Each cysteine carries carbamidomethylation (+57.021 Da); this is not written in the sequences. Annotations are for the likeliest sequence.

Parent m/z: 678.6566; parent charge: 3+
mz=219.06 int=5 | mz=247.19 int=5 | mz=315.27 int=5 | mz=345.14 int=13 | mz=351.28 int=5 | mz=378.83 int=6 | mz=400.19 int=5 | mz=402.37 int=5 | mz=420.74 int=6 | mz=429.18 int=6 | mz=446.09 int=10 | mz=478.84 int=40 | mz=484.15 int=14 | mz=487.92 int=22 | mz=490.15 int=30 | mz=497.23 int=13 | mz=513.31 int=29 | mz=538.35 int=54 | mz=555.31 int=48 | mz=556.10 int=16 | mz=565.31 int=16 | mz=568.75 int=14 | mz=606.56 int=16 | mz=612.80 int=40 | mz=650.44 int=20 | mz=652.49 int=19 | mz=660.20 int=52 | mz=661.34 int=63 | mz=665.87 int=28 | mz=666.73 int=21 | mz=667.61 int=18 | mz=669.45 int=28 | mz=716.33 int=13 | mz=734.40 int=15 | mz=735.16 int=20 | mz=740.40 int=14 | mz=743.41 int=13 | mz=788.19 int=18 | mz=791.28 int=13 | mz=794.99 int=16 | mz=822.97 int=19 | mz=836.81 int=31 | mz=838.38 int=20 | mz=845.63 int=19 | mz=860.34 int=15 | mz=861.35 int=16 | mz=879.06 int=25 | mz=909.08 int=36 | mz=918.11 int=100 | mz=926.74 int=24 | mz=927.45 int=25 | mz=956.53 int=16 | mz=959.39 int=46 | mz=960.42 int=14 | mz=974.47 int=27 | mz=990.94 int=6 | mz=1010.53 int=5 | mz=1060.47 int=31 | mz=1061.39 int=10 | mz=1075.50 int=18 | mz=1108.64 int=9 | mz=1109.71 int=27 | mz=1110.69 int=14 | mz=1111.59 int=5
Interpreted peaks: 345.14 = y2 +YY | 446.09 = y3 +T | 959.39 = y8 | 1060.47 = y9 +T | 315.27 = b3 +SQV | 402.37 = b4 +S | 351.28 = b7++ +LSV | 974.47 = b10 +SSV | 487.92 = b10++ | 1075.50 = b11 +T | 538.35 = b11++ | 794.99 = b16++ | 845.63 = b17++ +T | 497.23 = b5-H2O | 956.53 = b10-H2O | 478.84 = b10-H2O++ | 918.11 = b18-H2O++ | 960.42 = y8 iso1 | 1061.39 = y9 iso1
Match: SQVSLSVSSVTPEDTATYY, 0.90
Formula: C88H136N20O35 | Theoretical neutral mass: 2032.9477 Da | Precursor error: +0.1 ppm | Backbone bonds with an ion: 7 of 18 | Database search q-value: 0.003 | Peptide ends: one end was not made by the enzyme | Residues the ladder does not order: S1-V3, L5-V7, S8-V10, P12-A16

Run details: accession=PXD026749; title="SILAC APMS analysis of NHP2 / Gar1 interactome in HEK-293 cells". Proteins were digested with trypsin. The instrument was LTQ Orbitrap Elite. Fragment tolerance: 0.5 m/z.